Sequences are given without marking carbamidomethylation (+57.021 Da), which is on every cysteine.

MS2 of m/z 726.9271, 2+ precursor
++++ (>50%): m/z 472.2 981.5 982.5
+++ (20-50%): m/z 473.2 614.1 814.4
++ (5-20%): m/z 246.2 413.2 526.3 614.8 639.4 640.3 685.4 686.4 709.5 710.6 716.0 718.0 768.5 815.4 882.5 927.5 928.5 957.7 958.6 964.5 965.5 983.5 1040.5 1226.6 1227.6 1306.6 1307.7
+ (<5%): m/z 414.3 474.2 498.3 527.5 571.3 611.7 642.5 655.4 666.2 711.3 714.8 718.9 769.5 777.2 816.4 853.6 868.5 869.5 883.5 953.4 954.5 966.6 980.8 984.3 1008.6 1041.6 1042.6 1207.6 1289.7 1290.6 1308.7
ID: LIWLLENVPEVK, 0.99
PTMs: none
Chemical formula: C70H113N15O18
Monoisotopic mass: 1451.8388 Da
Error: +0.6 ppm
Share of listed intensity explained: 76%
Backbone bonds with an ion: 9 of 11
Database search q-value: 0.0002
Measured neutral mass: 1451.840 Da
Order not shown by the fragments: P9-E10
Assigned peaks:
mz,ion
472.2,y4
981.5,b8
982.5,b8 M+1
473.2,y4 M+1
614.1,y10^2
814.4,y7
718.0,precursor-H2O^2
964.5,b8-NH3
639.4,b5
927.5,y8
1306.6,b11
965.5,b8-NH3 M+1
526.3,b4
815.4,y7 M+1
768.5,b6
685.4,y6
640.3,b5 M+1
413.2,b3
1040.5,y9
246.2,y2
1226.6,y10
882.5,b7
1041.6,y9 M+1
571.3,y5
527.5,b4 M+1
498.3,a4
1207.6,b10
769.5,b6 M+1
1289.7,b11-NH3
414.3,b3 M+1
1290.6,b11-NH3 M+1

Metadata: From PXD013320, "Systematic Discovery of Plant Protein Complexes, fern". Sample origin: Ceratopteris richardii. Experimental condition: run type: fraction series; material: frond extract; extract: native extract, size exclusion chromatography. The digest was prepared with trypsin. The data come from Orbitrap Fusion. MS2 resolution: low (0.5 m/z tolerance).